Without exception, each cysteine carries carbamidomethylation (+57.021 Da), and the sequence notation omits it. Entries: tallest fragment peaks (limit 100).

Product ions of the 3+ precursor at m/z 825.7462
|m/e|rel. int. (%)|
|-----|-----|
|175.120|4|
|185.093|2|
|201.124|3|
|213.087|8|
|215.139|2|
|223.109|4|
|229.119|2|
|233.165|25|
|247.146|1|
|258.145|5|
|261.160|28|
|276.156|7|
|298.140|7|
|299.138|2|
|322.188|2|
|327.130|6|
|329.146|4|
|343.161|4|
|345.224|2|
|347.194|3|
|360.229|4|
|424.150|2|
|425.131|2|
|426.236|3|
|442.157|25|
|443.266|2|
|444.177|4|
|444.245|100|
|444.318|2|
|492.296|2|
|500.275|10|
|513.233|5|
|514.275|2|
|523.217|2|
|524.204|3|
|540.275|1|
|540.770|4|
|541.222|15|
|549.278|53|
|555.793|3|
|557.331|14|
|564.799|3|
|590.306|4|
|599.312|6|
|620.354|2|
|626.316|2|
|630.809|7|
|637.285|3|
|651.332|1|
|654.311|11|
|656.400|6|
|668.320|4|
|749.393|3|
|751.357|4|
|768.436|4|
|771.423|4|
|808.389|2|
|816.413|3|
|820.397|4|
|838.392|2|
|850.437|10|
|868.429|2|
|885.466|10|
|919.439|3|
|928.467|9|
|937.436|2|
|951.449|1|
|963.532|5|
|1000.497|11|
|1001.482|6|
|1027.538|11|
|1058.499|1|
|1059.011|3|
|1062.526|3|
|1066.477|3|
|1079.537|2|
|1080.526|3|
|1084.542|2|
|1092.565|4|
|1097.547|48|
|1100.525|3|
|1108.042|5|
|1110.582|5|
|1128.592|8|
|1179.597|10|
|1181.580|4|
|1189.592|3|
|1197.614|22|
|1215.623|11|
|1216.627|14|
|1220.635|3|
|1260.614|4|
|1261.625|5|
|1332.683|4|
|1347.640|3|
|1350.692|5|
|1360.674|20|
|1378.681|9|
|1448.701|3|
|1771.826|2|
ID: IFVTVAHCVTSYPDNDVIPAEK
ID confidence: 99%
Modified residues: only the fixed ones; Formula: C111H171N27O35S; Monoisotopic mass: 2474.2152 Da; Source protein: Uncharacterized protein (PSYICH_LOCUS938, A0A9P0CA98); Residues: 559-580; Taxon: Psylliodes chrysocephalus; Neutral mass: 2474.217 Da
Peak labels: 276.156 [y2]; 347.194 [y3]; 444.245 [y4]; 557.331 [y5]; 656.400 [y6]; 771.423 [y7]; 885.466 [y8]; 1000.497 [y9]; 1097.547 [y10]; 549.278 [y10²⁺]; 1260.614 [y11]; 630.809 [y11²⁺]; 1347.640 [y12]; 1448.701 [y13]; 1058.499 [y19²⁺]; 1108.042 [y20²⁺]; 1181.580 [y21²⁺]; 261.160 [b2]; 360.229 [b3]; 768.436 [b7]; 928.467 [b8]; 1027.538 [b9]; 514.275 [b9²⁺]; 1128.592 [b10]; 564.799 [b10²⁺]; 1215.623 [b11]; 1378.681 [b12]; 258.145 [y2-H2O]; 426.236 [y4-H2O]; 868.429 [y8-NH3]; 1079.537 [y10-H2O]; 1080.526 [y10-NH3]; 540.275 [y10-H2O²⁺]; 540.770 [y10-NH3²⁺]; 443.266 [b4-H2O]; 1110.582 [b10-H2O]; 555.793 [b10-H2O²⁺]; 1197.614 [b11-H2O]; 599.312 [b11-H2O²⁺]; 1360.674 [b12-H2O]; 951.449 [b17-NH3²⁺]; 233.165 [a2]; 1350.692 [a12]; 185.093 [PD-CO internal]; 201.124 [VT internal]; 213.087 [PD internal]; 247.146 [FV internal]; 298.140 [PAE internal]; 327.130 [PDN internal]; 329.146 [NDV internal]; 442.157 [PDND internal]; 541.222 [PDNDV internal]; 654.311 [PDNDVI internal]; 1216.627 [b11 isotope]; 1261.625 [y11 isotope]

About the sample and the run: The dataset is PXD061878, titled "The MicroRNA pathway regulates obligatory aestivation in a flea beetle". The origin of the sample is Psylliodes chrysocephalus. Sample details: material: whole body, adult females (pool of 4). Proteolytic enzyme: trypsin. Acquisition details: instrument Q Exactive, fragmentation HCD.